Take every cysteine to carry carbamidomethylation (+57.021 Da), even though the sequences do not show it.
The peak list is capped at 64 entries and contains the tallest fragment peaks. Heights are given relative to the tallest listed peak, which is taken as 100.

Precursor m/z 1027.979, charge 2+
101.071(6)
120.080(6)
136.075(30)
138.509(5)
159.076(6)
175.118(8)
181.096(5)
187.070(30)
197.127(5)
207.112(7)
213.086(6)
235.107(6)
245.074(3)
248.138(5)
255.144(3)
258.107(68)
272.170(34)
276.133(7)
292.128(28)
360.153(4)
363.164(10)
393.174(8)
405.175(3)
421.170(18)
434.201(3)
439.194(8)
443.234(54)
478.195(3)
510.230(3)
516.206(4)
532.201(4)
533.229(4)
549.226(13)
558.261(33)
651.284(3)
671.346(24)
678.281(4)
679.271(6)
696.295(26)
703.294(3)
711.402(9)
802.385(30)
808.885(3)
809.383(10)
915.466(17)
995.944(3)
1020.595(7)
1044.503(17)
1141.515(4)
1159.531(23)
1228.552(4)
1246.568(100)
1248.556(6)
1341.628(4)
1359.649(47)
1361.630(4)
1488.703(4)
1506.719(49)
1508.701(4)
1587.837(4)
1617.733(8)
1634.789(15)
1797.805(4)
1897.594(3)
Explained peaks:
  101.071 imm(Q)
  120.080 imm(F)
  136.075 imm(Y)
  159.076 a2
  175.118 y1
  187.070 b2
  207.112 AY-CO internal
  235.107 AY internal
  245.074 DE internal
  248.138 QF-CO internal
  255.144 y2-NH3
  258.107 b3
  272.170 y2
  276.133 QF internal
  292.128 YQ internal
  363.164 AYQ internal
  393.174 a4
  421.170 b4
  434.201 AAYQ internal
  439.194 YQF internal
  443.234 y4
  510.230 AYQF internal
  532.201 b5-NH3
  549.226 b5
  558.261 y5
  671.346 y6
  678.281 b6-H2O
  679.271 b6-NH3
  696.295 b6
  802.385 y7
  808.885 y14-H2O++
  809.383 b7
  915.466 y8
  1044.503 y9
  1159.531 y10
  1228.552 y11-H2O
  1246.568 y11
  1359.649 y12
  1488.703 y13-H2O
  1506.719 y13
  1634.789 y14
Top candidate: DAAYQFISDELMLDGNPR 0.99
Intensity explained: 88%; Cleavages seen: 15 of 17; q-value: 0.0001; Order not shown by the fragments: D1-A2, G15-N16

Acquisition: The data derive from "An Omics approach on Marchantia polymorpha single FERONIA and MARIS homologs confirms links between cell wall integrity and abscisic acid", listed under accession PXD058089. The biological material was derived from Marchantia polymorpha. Recorded for this sample: run type: fraction series; material: thallus with rhizoids; pooled conditions: Tak-1, Tak-2, Mpfer-1, Mpmri-1; extract: strong cation exchange fractionation; fraction: SCX fraction 5. Digestion enzyme: trypsin. Mass spectrometer: Q Exactive Plus. Fragmentation method: HCD.